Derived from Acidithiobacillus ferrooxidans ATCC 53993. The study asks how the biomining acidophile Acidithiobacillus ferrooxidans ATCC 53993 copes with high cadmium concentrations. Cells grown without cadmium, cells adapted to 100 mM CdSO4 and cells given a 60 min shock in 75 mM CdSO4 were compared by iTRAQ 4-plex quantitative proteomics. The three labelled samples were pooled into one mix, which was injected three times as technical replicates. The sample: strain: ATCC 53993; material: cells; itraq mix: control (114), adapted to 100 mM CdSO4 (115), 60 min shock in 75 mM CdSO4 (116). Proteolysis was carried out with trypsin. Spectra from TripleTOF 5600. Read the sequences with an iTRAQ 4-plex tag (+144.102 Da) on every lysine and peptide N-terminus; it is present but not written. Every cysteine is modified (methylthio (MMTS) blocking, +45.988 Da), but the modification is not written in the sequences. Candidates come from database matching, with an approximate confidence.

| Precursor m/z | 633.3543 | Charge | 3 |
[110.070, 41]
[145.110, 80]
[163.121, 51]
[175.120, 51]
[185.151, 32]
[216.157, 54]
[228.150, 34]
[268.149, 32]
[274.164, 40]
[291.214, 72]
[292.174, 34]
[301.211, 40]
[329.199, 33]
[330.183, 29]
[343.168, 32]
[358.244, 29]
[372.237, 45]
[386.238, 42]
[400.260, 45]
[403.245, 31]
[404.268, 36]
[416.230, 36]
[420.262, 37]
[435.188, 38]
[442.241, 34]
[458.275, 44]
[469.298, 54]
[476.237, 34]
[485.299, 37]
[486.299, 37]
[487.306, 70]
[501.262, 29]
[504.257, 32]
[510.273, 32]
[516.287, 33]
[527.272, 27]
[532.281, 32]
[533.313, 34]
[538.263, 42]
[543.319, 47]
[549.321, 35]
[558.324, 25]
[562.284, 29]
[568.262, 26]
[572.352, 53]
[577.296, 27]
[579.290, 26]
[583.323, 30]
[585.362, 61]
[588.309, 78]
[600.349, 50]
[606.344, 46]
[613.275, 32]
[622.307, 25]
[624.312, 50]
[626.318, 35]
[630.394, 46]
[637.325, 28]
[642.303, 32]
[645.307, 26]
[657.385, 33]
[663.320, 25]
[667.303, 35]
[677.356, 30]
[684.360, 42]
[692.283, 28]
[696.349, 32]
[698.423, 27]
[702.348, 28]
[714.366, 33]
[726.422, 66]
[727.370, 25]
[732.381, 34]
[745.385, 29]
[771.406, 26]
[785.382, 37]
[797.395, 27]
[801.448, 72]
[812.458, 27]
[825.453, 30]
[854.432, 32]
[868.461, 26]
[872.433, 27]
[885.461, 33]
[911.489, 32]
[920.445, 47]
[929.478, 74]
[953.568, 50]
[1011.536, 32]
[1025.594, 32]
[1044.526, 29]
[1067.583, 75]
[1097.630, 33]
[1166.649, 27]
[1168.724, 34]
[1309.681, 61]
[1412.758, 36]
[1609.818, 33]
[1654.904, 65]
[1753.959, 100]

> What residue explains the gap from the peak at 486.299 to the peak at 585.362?
The peaks are 99.063 apart, matching valine (V) with residue mass 99.068.

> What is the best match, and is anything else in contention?
VLEVLRDAGVNPTSQR
Certainty: 99%

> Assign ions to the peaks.
145.110 is whole tag | 175.120 is y1 | 343.168 is y6-NH3²⁺ | 485.299 is b7²⁺ | 486.299 is b3 | 549.321 is b9²⁺ | 585.362 is b4 | 588.309 is y5 | 702.348 is y6 | 771.406 is y14²⁺ | 929.478 is y9 | 1044.526 is y10 | 1097.630 is b9 | 1412.758 is y13 | 1654.904 is y15